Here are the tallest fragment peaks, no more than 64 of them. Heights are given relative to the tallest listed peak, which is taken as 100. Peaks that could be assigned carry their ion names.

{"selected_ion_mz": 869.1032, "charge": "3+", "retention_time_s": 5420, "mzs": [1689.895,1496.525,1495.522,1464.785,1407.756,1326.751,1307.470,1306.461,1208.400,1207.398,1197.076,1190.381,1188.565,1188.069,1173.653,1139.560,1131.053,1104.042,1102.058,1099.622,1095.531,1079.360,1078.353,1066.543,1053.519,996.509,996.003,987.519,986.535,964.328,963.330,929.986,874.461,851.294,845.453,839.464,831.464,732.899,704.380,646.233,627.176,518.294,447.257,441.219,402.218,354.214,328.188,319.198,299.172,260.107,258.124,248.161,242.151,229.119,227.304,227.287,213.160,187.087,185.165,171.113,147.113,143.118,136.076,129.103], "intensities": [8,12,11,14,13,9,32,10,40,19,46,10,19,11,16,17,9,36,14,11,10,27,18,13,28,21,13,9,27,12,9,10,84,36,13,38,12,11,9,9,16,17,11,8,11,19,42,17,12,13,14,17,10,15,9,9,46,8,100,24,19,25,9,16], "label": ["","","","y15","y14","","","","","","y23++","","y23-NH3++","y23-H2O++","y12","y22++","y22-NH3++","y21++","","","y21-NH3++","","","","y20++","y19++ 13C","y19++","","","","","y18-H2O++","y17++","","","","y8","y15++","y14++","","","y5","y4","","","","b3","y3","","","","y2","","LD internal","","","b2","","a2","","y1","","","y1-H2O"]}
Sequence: VLDATDNEPWGPHGTALAEIAQATK (99%)
Modified residues: none
Formula: C114H177N31O39
Calculated mass: 2604.2820 Da
Explained intensity: 54%
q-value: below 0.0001
Order taken from the database: V1-L2, N7-E8, P9-W10, P12-H13, G14-L17, A18-I20

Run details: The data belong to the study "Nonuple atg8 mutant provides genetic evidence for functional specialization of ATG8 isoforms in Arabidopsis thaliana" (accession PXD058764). Sample species: Arabidopsis thaliana. Sample conditions: strain: Col-0; material: seedlings, 7-day-old; extract: streptavidin pull-down of biotinylated proteins, on-bead trypsin digest. The proteins underwent trypsin digestion. The instrument in this experiment was Orbitrap Exploris 480; ions were fragmented by HCD.